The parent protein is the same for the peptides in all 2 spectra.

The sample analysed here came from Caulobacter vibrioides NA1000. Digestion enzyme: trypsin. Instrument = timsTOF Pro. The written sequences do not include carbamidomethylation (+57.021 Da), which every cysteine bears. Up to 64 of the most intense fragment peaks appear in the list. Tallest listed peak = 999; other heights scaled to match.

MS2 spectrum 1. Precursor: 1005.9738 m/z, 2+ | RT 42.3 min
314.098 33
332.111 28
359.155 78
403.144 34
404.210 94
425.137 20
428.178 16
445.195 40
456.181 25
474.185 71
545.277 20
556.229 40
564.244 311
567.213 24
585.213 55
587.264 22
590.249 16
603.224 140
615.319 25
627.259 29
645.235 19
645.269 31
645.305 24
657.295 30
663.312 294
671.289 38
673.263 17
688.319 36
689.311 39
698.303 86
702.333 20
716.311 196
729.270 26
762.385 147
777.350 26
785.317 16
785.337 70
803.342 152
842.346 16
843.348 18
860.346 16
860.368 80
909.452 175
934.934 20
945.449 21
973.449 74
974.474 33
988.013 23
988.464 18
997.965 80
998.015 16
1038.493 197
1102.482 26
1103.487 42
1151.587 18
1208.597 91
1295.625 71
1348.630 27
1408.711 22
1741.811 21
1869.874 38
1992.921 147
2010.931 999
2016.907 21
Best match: AAESDELSGLEFVVCGAEK, 0.99
Peak labels:
2010.931 → precursor
564.244 → y5
663.312 → y6
1038.493 → y9
716.311 → b7
909.452 → y8
803.342 → b8
762.385 → y7
603.224 → b6
404.210 → y4
1208.597 → y11
698.303 → b7-H2O
860.368 → b9
359.155 → b4
973.449 → b10
1295.625 → y12
474.185 → b5
785.337 → b8-H2O
585.213 → b6-H2O
445.195 → internal SDEL
688.319 → a7
403.144 → internal AESD
314.098 → internal ESD-H2O
332.111 → internal ESD
1348.630 → b13
1102.482 → b11
645.305 → y6-H2O
1408.711 → y13
945.449 → a10
934.934 → y17^2
1151.587 → y10
842.346 → b9-H2O

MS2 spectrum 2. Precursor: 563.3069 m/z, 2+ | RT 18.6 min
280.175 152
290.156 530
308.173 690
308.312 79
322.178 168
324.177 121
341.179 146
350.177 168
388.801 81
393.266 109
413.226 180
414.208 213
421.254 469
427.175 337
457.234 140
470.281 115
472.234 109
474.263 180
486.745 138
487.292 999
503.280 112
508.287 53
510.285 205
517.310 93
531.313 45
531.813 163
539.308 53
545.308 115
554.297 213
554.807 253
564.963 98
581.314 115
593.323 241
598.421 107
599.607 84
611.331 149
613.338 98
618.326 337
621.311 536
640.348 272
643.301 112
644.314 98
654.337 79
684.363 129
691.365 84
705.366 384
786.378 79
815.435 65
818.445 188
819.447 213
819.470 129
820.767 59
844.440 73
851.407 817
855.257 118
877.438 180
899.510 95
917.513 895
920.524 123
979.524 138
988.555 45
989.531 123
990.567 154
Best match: HAVISMPDKK, 0.99
Peak labels:
487.292 → y4
917.513 → y8
851.407 → b8
308.173 → b3
621.311 → b6-H2O
290.156 → b3-H2O
421.254 → b4
705.366 → y6
618.326 → y5
554.297 → precursor-H2O^2
818.445 → y7
280.175 → a3
899.510 → y8-H2O
508.287 → b5
988.555 → y9

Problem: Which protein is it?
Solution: Acyl-acyl carrier protein synthetase (CCNA_01807, A0A0H3C7G6).

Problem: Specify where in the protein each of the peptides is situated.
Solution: AAESDELSGLEFVVCGAEK (281-299), HAVISMPDKK (441-450).

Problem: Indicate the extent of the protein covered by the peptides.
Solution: Covered: 29 of 517 residues = 6%.